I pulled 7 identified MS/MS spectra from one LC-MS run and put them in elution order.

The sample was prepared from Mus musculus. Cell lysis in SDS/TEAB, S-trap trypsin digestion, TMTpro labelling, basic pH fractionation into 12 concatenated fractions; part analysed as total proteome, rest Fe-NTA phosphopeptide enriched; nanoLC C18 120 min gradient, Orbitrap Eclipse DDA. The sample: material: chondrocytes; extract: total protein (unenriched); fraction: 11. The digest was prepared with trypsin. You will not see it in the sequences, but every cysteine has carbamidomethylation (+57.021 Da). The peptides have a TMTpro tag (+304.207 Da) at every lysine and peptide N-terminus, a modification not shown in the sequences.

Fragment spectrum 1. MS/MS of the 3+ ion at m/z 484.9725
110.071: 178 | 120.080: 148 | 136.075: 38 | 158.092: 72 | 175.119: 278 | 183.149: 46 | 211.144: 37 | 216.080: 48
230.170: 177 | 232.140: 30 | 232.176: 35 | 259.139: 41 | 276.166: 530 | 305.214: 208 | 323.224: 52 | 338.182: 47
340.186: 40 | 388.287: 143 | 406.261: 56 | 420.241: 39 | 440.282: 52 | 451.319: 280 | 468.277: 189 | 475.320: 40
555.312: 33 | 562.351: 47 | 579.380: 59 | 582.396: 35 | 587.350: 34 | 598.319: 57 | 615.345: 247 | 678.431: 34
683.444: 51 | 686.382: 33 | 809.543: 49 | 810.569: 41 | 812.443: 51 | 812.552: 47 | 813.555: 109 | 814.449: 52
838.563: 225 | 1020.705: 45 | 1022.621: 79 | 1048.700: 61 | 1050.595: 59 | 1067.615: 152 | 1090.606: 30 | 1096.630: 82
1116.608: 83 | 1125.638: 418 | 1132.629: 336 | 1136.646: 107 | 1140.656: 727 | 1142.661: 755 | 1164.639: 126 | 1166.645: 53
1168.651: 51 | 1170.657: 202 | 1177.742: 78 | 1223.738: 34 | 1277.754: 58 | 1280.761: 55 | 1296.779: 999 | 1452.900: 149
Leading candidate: TKPLETR
Certainty: firm
Could also be: none found
Mass error: -0.0 ppm; Share of listed intensity explained: 24%; Residues the ladder does not order: P3-L4
Peak assignments: 175.119 [y(1)], 276.166 [y(2)], 615.345 [y(5)], 406.261 [b(1)], 838.563 [b(2)], 1048.700 [b(4)], 1177.742 [b(5)], 158.092 [y(1)-NH3], 259.139 [y(2)-NH3], 598.319 [y(5)-NH3], 810.569 [a(2)], 1020.705 [a(4)], 1452.900 [prec], 305.214 [cleaved tag]

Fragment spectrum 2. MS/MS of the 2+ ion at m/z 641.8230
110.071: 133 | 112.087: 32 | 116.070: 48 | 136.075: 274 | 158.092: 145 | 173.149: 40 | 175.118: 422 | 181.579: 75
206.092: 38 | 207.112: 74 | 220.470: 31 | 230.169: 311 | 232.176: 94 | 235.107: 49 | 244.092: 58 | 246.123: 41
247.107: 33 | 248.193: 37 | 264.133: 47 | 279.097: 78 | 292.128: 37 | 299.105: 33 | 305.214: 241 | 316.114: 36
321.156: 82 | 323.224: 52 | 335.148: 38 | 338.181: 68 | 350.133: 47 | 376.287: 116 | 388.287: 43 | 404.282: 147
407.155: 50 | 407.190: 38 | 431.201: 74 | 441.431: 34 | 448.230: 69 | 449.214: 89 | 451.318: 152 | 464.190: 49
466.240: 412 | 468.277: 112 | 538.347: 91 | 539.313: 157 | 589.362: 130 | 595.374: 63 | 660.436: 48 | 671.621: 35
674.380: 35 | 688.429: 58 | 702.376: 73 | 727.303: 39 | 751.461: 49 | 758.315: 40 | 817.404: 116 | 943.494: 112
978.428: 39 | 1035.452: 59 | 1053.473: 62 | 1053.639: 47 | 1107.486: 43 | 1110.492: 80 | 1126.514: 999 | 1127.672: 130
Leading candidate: YAYDQYR
Certainty: firm
Could also be: none found
Mass error: +0.0 ppm; Share of listed intensity explained: 37%; Residues the ladder does not order: none
Peak assignments: 175.118 [y(1)], 338.181 [y(2)], 466.240 [y(3)], 468.277 [b(1)], 539.313 [b(2)], 702.376 [b(3)], 817.404 [b(4)], 158.092 [y(1)-NH3], 321.156 [y(2)-NH3], 448.230 [y(3)-H2O], 449.214 [y(3)-NH3], 727.303 [y(5)-NH3], 674.380 [a(3)], 350.133 [AYD internal], 407.155 [YDQ internal], 112.087 [imm(R-NH3)], 136.075 [imm(Y)], 305.214 [cleaved tag]
Another precursor seems to contribute: VQGVGSK (2+, m/z 641.90): 451.318 [y(1)], 538.347 [y(2)], 589.362 [b(3)], 595.374 [y(3)], 688.429 [b(4)], 751.461 [y(5)]

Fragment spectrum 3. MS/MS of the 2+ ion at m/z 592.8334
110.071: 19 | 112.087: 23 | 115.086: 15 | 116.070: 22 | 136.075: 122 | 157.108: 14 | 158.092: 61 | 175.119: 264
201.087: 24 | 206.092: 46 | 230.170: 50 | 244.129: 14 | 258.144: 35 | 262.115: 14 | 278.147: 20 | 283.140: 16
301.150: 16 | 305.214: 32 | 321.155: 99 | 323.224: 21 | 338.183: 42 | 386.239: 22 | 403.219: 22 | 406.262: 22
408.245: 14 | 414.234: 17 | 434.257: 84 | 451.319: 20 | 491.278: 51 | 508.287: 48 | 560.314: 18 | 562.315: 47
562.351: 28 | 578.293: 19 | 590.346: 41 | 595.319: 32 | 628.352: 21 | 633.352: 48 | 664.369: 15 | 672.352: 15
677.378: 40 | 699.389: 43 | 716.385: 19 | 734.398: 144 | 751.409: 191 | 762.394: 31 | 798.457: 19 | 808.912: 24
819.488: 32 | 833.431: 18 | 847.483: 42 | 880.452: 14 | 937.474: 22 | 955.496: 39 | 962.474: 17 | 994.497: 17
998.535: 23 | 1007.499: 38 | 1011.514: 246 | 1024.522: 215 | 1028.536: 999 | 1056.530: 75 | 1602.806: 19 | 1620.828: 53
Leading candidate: EGVSGLYR
Certainty: firm
Could also be: none found
Mass error: +0.1 ppm; Share of listed intensity explained: 38%; Residues the ladder does not order: none
Peak assignments: 175.119 [y(1)], 338.183 [y(2)], 508.287 [y(4)], 595.319 [y(5)], 751.409 [y(7)], 434.257 [b(1)], 491.278 [b(2)], 590.346 [b(3)], 677.378 [b(4)], 734.398 [b(5)], 847.483 [b(6)], 157.108 [y(1)-H2O], 158.092 [y(1)-NH3], 321.155 [y(2)-NH3], 578.293 [y(5)-NH3], 716.385 [b(5)-H2O], 406.262 [a(1)], 562.351 [a(3)], 819.488 [a(6)], 244.129 [GVS internal], 258.144 [SGL internal], 301.150 [GVSG internal], 112.087 [imm(R-NH3)], 136.075 [imm(Y)], 305.214 [cleaved tag]

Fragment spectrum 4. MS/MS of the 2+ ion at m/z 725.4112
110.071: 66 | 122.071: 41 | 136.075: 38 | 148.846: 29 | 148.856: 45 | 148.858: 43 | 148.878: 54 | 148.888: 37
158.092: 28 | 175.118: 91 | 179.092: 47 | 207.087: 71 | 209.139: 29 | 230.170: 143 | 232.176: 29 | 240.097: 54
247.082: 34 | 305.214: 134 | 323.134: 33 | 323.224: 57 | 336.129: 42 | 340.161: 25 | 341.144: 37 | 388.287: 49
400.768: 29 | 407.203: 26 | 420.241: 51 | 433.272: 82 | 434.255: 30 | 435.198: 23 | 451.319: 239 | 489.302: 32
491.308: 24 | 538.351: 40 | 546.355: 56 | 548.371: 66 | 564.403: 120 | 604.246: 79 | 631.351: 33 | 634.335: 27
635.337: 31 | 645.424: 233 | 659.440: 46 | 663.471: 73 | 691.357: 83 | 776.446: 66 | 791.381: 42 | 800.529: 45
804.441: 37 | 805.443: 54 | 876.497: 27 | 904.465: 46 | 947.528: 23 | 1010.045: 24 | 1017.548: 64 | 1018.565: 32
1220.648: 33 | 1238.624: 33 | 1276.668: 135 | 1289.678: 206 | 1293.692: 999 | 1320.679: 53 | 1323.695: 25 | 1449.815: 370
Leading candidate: QLLCGAAVGTR
Certainty: good
Could also be: none found
Mass error: -1.1 ppm; Share of listed intensity explained: 22%; Residues the ladder does not order: V8-T10
Peak assignments: 175.118 [y(1)], 631.351 [y(7)], 791.381 [y(8)], 904.465 [y(9)], 1017.548 [y(10)], 433.272 [b(1)], 546.355 [b(2)], 659.440 [b(3)], 876.497 [b(5)], 947.528 [b(6)], 1018.565 [b(7)], 158.092 [y(1)-NH3], 1449.815 [prec], 305.214 [cleaved tag]

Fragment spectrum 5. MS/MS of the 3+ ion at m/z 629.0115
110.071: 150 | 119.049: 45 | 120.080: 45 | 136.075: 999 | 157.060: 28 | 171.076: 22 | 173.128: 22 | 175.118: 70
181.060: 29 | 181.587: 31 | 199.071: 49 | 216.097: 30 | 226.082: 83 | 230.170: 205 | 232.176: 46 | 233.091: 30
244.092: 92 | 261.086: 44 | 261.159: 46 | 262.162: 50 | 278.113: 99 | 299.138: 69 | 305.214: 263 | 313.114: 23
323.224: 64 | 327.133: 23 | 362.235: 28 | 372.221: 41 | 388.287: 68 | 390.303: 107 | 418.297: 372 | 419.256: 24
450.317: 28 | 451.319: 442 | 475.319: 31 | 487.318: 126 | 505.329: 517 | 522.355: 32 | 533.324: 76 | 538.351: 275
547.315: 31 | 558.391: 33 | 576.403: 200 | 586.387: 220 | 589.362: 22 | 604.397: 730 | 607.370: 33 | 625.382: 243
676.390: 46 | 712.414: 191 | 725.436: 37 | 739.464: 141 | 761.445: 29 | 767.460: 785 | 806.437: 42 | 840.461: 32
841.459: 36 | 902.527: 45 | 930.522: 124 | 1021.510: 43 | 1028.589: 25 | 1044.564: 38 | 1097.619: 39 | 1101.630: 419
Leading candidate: ISVYYNESSSK
Certainty: firm
Could also be: none found
Mass error: +0.0 ppm; Share of listed intensity explained: 75%; Residues the ladder does not order: none
Peak assignments: 451.319 [y(1)], 538.351 [y(2)], 625.382 [y(3)], 712.414 [y(4)], 841.459 [y(5)], 418.297 [b(1)], 505.329 [b(2)], 604.397 [b(3)], 767.460 [b(4)], 930.522 [b(5)], 1044.564 [b(6)], 607.370 [y(3)-H2O], 487.318 [b(2)-H2O], 586.387 [b(3)-H2O], 390.303 [a(1)], 576.403 [a(3)], 739.464 [a(4)], 902.527 [a(5)], 216.097 [NE-CO internal], 226.082 [NE-H2O internal], 244.092 [NE internal], 278.113 [YN internal], 299.138 [YY-CO internal], 327.133 [YY internal], 136.075 [imm(Y)], 305.214 [cleaved tag]

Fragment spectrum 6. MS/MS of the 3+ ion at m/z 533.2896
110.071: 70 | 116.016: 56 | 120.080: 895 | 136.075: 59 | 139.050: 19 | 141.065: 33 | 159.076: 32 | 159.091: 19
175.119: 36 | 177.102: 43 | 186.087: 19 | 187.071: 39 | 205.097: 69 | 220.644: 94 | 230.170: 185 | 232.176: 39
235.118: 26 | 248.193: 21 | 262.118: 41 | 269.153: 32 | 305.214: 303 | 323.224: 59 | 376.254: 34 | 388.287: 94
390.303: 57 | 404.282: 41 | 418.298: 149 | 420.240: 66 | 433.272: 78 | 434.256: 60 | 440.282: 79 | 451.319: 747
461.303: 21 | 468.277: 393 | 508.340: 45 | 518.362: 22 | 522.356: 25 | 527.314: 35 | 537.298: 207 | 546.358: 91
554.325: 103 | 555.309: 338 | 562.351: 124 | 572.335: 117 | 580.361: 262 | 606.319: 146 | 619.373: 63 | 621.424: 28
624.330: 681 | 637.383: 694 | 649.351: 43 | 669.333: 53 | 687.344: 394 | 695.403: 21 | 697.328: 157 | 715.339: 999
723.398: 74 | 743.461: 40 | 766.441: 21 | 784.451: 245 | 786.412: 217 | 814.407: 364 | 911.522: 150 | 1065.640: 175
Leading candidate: YSCVFGEK
Certainty: firm
Could also be: none found
Mass error: +0.2 ppm; Share of listed intensity explained: 68%; Residues the ladder does not order: none
Peak assignments: 451.319 [y(1)], 580.361 [y(2)], 637.383 [y(3)], 784.451 [y(4)], 468.277 [b(1)], 555.309 [b(2)], 715.339 [b(3)], 814.407 [b(4)], 562.351 [y(2)-H2O], 619.373 [y(3)-H2O], 766.441 [y(4)-H2O], 537.298 [b(2)-H2O], 697.328 [b(3)-H2O], 440.282 [a(1)], 527.314 [a(2)], 687.344 [a(3)], 786.412 [a(4)], 159.076 [GE-CO internal], 177.102 [FG-CO internal], 187.071 [GE internal], 205.097 [FG internal], 120.080 [imm(F)], 136.075 [imm(Y)], 305.214 [cleaved tag]

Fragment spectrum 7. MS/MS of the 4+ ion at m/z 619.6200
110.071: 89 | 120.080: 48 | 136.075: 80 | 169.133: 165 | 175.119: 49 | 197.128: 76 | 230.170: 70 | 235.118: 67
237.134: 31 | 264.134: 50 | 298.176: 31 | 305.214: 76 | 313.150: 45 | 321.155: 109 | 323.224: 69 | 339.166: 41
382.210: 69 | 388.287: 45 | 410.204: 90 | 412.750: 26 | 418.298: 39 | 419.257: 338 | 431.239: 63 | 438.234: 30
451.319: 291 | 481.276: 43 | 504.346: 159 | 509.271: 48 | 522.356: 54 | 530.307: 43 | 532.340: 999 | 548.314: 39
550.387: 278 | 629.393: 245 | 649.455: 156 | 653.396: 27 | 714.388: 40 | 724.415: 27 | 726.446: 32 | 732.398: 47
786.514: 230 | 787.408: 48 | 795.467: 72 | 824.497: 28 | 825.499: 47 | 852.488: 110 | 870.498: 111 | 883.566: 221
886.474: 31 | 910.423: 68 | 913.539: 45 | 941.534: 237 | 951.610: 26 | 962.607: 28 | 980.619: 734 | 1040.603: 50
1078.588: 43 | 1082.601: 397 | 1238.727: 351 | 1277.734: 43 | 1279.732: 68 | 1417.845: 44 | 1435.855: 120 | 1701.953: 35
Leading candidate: NLPPSGAVPVTGTPPHVVK
Certainty: firm
Could also be: none found
Mass error: +0.1 ppm; Share of listed intensity explained: 71%; Residues the ladder does not order: S5-G6, P9-T13
Peak assignments: 451.319 [y(1)], 550.387 [y(2)], 649.455 [y(3)], 786.514 [y(4)], 883.566 [y(5)], 980.619 [y(6)], 1435.855 [y(11)], 419.257 [b(1)], 532.340 [b(2)], 629.393 [b(3)], 726.446 [b(4)], 870.498 [b(6)], 941.534 [b(7)], 1040.603 [b(8)], 1417.845 [y(11)-H2O], 795.467 [b(5)-H2O], 852.488 [b(6)-H2O], 504.346 [a(2)], 913.539 [a(7)], 169.133 [VP-CO internal], 197.128 [VP internal], 235.118 [PH internal], 237.134 [HV internal], 298.176 [PVT internal], 313.150 [PSGA internal], 339.166 [PPSG internal], 410.204 [PPSGA internal], 431.239 [PPHV internal], 509.271 [PPSGAV internal], 530.307 [PPHVV internal], 110.071 [imm(H)], 305.214 [cleaved tag]